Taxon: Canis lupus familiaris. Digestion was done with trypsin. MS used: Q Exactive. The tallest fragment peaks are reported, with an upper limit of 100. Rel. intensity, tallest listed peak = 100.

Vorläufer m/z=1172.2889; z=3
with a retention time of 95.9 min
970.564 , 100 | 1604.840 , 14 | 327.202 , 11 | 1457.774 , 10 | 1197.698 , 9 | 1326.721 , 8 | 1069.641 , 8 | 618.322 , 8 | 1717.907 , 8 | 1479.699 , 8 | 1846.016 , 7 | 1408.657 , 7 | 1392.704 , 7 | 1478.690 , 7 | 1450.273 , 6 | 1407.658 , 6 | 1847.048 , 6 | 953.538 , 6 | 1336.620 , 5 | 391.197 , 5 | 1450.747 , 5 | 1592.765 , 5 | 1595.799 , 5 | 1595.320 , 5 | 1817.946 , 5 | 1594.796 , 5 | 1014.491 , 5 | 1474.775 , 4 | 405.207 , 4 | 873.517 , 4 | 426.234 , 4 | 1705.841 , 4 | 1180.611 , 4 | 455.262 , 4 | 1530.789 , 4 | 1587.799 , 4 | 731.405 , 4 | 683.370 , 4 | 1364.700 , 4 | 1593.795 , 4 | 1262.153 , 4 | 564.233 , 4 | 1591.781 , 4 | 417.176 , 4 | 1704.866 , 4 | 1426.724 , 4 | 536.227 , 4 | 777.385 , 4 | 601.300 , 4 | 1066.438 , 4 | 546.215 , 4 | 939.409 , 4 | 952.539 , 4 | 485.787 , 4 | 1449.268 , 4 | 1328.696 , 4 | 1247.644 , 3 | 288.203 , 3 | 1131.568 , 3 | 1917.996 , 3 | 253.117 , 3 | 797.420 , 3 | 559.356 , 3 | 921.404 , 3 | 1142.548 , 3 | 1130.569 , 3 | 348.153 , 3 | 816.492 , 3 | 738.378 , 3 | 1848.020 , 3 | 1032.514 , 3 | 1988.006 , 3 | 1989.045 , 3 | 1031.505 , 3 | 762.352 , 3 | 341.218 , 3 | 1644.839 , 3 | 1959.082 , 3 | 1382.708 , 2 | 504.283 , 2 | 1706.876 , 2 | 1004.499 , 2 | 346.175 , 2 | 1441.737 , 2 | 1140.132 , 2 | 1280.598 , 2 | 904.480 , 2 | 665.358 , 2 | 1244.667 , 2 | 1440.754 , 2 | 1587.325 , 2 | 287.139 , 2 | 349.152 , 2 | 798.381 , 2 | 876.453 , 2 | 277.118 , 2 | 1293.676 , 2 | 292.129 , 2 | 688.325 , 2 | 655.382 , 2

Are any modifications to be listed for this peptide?
No, none.

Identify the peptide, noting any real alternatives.
NIVQYLGSFSENGFIKIFMEQVPGGSLSALLR, 99%

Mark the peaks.
* 288.203 = y2+
* 292.129 = internal QY
* 327.202 = b3+
* 341.218 = internal IVQ
* 391.197 = internal VQY
* 455.262 = b4+
* 485.787 = y10++
* 504.283 = internal IVQY
* 559.356 = y5+
* 601.300 = b5-NH3+
* 618.322 = b5+
* 731.405 = b6+
* 816.492 = y8+
* 873.517 = y9+
* 952.539 = y10-H2O+
* 953.538 = y10-NH3+
* 970.564 = y10+
* 1069.641 = y11+
* 1197.698 = y12+
* 1326.721 = y13+
* 1392.704 = y26++
* 1440.754 = y14-NH3+
* 1449.268 = y27++
* 1457.774 = y14+
* 1530.789 = y28++
* 1587.799 = y15-NH3+
* 1594.796 = y29++
* 1604.840 = y15+
* 1717.907 = y16+
* 1846.016 = y17+
* 1959.082 = y18+
Apparently also in the isolation window: AFESEPSLQSGINYAVLLLAAGHQFESSFELR, charge 3, m/z 1170.92; its peaks: b3+ 348.153, y6+ 738.378, y8+ 1014.491, y9+ 1142.548, y11+ 1336.620, y12+ 1407.658, y13+ 1478.690, y14+ 1591.781, y15+ 1704.866, y16+ 1817.946